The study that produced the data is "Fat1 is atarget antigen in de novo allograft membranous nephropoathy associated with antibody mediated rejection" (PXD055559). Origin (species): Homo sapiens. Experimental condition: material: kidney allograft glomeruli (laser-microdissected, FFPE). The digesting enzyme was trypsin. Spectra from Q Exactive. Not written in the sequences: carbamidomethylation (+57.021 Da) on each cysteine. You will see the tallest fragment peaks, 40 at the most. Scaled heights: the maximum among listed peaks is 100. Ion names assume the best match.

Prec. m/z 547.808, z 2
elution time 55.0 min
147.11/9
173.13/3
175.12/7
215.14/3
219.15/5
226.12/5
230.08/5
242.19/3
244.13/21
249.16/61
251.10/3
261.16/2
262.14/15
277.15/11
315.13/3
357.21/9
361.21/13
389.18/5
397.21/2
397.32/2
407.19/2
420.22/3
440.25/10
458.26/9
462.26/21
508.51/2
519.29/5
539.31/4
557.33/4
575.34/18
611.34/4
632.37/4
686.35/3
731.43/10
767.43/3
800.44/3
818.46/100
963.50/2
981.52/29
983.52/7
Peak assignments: 147.11 [y_1], 244.13 [y_2-NH3], 249.16 [a_2], 251.10 [internal YS], 261.16 [y_2], 277.15 [b_2], 731.43 [y_5], 818.46 [y_6], 981.52 [y_7]
Peptide call: LYSKWRNK, 0.80; other, 0.20